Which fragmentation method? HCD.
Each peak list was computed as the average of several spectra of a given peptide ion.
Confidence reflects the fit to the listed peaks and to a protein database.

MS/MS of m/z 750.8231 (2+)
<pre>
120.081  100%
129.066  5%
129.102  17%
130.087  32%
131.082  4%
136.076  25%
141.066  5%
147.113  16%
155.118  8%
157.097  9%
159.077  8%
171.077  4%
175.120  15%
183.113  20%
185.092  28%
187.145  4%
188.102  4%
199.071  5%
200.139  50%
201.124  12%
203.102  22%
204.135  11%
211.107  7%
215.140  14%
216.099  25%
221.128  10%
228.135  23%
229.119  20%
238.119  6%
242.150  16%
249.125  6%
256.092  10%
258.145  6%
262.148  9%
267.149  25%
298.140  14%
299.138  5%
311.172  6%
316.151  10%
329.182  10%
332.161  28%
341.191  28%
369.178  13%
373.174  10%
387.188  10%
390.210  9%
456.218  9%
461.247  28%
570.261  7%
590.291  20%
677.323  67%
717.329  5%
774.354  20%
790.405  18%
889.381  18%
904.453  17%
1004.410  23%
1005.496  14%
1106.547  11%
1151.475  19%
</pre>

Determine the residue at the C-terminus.
That is lysine (K).

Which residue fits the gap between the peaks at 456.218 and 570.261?
Gap 114.043: asparagine (N), residue mass 114.043.

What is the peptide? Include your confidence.
TTFFDN[+0.9840]GFNDHGK
Probability correct: 99%
Also possible: -

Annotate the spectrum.
* 147.113 = y1
* 204.135 = y2
* 341.191 = y3
* 456.218 = y4
* 570.261 = y5
* 717.329 = y6
* 774.354 = y7
* 889.381 = y8
* 1004.410 = y9
* 1151.475 = y10
* 203.102 = b2
* 129.102 = y1-H2O
* 130.087 = y1-NH3
* 185.092 = b2-H2O
* 332.161 = b3-H2O
* 120.081 = imm. F

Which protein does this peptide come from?
Outer membrane protein W (ompW, P0A915), residues 128 to 140.

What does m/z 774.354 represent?
m/z 774.354 corresponds to y7, i.e. the last 7 residues (GFNDHGK), charge 1+.

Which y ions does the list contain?
y1, y2, y3, y4, y5, y6, y7, y8, y9 and y10.

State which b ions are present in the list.
b2.